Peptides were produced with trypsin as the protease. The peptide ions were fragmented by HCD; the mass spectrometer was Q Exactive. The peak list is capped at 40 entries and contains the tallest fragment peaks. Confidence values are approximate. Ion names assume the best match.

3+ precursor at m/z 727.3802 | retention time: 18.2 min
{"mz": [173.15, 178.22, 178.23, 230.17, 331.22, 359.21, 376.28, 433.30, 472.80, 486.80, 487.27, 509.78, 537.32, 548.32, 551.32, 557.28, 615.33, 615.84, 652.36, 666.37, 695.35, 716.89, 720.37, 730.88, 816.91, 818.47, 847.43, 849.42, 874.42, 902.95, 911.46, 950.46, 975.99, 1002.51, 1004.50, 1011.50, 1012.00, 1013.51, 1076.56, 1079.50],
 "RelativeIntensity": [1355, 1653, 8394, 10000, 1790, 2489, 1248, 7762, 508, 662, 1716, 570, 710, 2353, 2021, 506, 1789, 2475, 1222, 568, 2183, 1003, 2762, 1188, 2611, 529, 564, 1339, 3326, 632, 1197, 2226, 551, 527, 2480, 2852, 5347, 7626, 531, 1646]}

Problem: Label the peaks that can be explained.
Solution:
mz,ion
376.28,y1+
433.30,y2+
548.32,y3+
720.37,y5+
849.42,y6+
950.46,y7+
1079.50,y8+
847.43,y11++
911.46,y12++
359.21,b1+
487.27,b2+
615.33,b3+
486.80,b4++
551.32,b5++
615.84,b6++
666.37,b7++
730.88,b8++
816.91,b10++
874.42,b11++
902.95,y12-NH3++
331.22,a1+
230.17,intact tag

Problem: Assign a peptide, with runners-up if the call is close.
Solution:
- [TMT6plex]-EQQK[TMT6plex]EETEGDDGK[TMT6plex] (99%)